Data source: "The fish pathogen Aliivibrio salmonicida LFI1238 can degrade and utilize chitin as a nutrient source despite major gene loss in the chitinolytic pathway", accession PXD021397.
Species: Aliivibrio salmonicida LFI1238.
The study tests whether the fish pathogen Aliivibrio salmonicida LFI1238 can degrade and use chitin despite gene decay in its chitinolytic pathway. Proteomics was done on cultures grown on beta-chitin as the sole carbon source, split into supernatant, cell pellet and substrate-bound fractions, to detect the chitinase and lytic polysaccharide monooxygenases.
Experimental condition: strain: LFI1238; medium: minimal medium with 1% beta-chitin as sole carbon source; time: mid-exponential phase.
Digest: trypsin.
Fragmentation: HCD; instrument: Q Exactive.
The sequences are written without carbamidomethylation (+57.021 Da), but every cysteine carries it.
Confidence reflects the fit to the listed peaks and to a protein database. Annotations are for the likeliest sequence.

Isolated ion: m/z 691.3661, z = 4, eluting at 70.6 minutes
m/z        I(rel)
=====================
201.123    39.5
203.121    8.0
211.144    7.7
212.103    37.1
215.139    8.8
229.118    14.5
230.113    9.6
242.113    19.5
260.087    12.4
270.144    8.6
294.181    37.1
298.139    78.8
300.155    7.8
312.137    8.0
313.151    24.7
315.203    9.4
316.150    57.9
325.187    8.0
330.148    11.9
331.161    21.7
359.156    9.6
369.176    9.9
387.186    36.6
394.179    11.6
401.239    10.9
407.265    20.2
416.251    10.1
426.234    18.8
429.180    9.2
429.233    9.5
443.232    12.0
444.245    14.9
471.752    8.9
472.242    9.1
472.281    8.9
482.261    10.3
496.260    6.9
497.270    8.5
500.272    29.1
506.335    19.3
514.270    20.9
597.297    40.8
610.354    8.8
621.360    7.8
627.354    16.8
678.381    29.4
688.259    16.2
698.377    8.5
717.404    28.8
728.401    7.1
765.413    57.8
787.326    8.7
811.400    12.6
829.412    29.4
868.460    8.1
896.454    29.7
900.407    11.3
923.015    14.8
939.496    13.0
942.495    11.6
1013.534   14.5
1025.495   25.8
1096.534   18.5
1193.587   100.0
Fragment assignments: {"b2": 201.12, "int(IP)": 211.14, "int(GTA-18)": 212.10, "int(LT)": 215.14, "int(DL)": 229.12, "int(GTA)": 230.11, "int(SGD)": 260.09, "int(APT)": 270.14, "y2": 294.18, "b3-18": 298.14, "int(DLA)": 300.16, "int(PTM-18)": 312.14, "b3": 316.15, "int(PTM)": 330.15, "int(TGTA)": 331.16, "int(SGDV)": 359.16, "int(SDLA)": 387.19, "a4": 401.24, "y3": 407.27, "int(PAEM)": 429.18, "b4": 429.23, "int(PTML)": 443.23, "b5-18": 482.26, "b5": 500.27, "y4": 506.34, "int(PTMLA)": 514.27, "y11^2": 597.30, "y5": 621.36, "int(PTMLAL)": 627.35, "y6": 678.38, "b7": 698.38, "y7": 765.41, "b8-18": 811.40, "b8": 829.41, "y8": 896.45, "b9": 942.50, "b10": 1013.53, "y9": 1025.50, "y10": 1096.53, "y11": 1193.59}
Ranking:
- LSDLAPTMLALTGTAIPAEMSGDVLFK - 99%
Formula: C123H204N28O39S2 | Theoretical neutral mass: 2761.4282 Da | Precursor error: +2.6 ppm | Bond coverage: 18 of 26 | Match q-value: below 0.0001 | From protein: 2,3-bisphosphoglycerate-independent phosphoglycerate mutase (gpmI, B6EHF5) | Residues: 490-516 | Order not fixed by the main ion series: L1-S2, P6-T7, L11-I16, F26-K27